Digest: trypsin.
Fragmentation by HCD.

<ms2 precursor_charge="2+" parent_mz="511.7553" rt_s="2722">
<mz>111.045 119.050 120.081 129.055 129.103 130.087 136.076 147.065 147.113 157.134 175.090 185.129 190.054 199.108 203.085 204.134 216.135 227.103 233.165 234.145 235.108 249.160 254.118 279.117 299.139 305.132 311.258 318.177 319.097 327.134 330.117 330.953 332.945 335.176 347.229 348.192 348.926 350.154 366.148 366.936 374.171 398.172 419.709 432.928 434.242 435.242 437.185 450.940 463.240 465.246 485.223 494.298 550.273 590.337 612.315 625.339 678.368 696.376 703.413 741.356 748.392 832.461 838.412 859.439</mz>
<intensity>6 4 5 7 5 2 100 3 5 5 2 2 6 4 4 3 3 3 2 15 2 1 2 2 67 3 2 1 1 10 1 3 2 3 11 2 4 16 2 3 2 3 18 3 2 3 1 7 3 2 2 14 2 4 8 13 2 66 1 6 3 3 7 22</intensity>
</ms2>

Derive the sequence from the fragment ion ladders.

For the precursor at m/z 511.7553 in charge state 2+, the neutral mass is 1021.496 Da.

The y series is read from the C-terminus and starts from water plus a proton (19.018):
y1 147.113: +128.095 = K
y2 234.145: +87.032 = S
y3 347.229: +113.084 = L/I
y4 494.298: +147.069 = F
y5 625.339: +131.041 = M
y6 696.376: +71.037 = A
y7 859.439: +163.063 = Y
Remainder from the last y ion to MH+: 163.06 = Y

With a proton (1.007) as the starting point, the b ladder from the N-terminus reads:
b2 327.134: +326.127 = a mass that would fit Y + Y
b3 398.172: +71.038 = A

Match = YYAMFLSK, mass (calc.) = 1021.494 Da. Caveat: nothing in these steps tells L from I.

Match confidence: 0.99
Explained peaks: y1 at 147.113, y2 at 234.145, y3 at 347.229, y4 at 494.298, y5 at 625.339, y6 at 696.376, y7 at 859.439, b2 at 327.134, b3 at 398.172, y1-H2O at 129.103, y1-NH3 at 130.087, y2-H2O at 216.135, y6-H2O at 678.368, a2 at 299.139, internal AM-CO at 175.090, internal AM at 203.085, internal YA at 235.108, internal MF at 279.117, internal FLS at 348.192, internal AMF at 350.154, internal YAM at 366.148, internal AMFL at 463.240, imm F at 120.081, imm Y at 136.076